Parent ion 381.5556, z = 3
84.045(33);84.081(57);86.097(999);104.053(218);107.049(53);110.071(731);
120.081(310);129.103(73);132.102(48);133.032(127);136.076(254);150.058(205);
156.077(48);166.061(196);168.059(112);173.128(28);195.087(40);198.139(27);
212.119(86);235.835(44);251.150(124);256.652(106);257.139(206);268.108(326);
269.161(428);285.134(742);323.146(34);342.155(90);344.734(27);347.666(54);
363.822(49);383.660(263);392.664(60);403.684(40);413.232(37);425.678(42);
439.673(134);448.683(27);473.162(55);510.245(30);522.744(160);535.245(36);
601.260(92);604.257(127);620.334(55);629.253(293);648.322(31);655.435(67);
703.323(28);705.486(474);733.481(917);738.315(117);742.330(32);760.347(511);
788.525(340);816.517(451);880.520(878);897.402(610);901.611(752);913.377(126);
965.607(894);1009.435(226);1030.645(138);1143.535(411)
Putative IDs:
1) RLRPPIM(+15.99)IM: medium
Precursor neutral mass: 1141.645 Da
Ions assigned: 150.06 y1, 733.48 b6, 880.52 b7, 816.52 b7-64, 705.49 a6, 86.10 Imm-L/I, 104.05 Imm-M

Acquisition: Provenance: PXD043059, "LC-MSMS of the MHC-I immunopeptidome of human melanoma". Derived from Homo sapiens. Experimental condition: extract: MHC class I immunoprecipitated peptides. Undigested sample; no protease applied. Source instrument: orbitrap.